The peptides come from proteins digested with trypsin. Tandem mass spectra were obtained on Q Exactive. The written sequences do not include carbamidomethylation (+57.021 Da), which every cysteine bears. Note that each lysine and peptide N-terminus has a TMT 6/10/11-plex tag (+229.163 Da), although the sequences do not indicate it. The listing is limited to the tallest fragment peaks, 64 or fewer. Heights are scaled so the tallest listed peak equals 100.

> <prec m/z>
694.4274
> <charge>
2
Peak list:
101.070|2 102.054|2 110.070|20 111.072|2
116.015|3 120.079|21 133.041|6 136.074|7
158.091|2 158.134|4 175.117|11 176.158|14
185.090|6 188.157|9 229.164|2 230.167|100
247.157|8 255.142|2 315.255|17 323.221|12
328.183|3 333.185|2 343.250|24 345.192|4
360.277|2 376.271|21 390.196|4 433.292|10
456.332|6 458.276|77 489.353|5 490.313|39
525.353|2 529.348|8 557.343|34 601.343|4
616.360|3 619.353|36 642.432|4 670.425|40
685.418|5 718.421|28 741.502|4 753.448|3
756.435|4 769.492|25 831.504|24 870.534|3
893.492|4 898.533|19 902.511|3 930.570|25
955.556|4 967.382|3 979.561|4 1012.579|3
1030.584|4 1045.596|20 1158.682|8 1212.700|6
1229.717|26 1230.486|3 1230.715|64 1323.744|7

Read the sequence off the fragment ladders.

The neutral mass of the precursor (m/z 694.4274, 2+) is 1386.840 Da.

y ladder as read from the C-terminus, with water plus a proton (19.018) as the base:
y1 376.271: +357.253 = K(+229.16)
y2 433.292: +57.021 = G
y3 490.313: +57.021 = G
y4 619.353: +129.040 = E
y5 718.421: +99.068 = V
y6 831.504: +113.083 = L/I
y7 930.570: +99.066 = V
y8 1045.596: +115.026 = D
How far from the last y ion to MH+? 342.25 = L/I with the terminal +229.16

b ladder, starting at 1.007 for a proton, read from the N-terminus:
b1 343.250: +342.243 = L/I with the terminal +229.16
b2 458.276: +115.026 = D
b3 557.343: +99.067 = V
b4 670.425: +113.082 = L/I
b5 769.492: +99.067 = V
b6 898.533: +129.041 = E
b7 955.556: +57.023 = G
b8 1012.579: +57.023 = G
MH+ less water exceeds the last b ion by 357.26, corresponding to K(+229.16)

The sequence assigned to this spectrum is LDVLVEGGK, and its computed mass is 1386.849 Da. The masses do not tell L from I, so that choice is not read from the ladders.

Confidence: 0.99
Peak assignments: 102.054 -> E immonium, 230.167 -> whole tag, 315.255 -> a1, 328.183 -> internal DVL, 343.250 -> b1, 376.271 -> y1, 433.292 -> y2, 458.276 -> b2, 490.313 -> y3, 529.348 -> a3, 557.343 -> b3, 601.343 -> y4-H2O, 619.353 -> y4, 642.432 -> a4, 670.425 -> b4, 685.418 -> prec-H2O 2+, 718.421 -> y5, 741.502 -> a5, 769.492 -> b5, 831.504 -> y6, 870.534 -> a6, 898.533 -> b6, 930.570 -> y7, 955.556 -> b7, 1012.579 -> b8, 1045.596 -> y8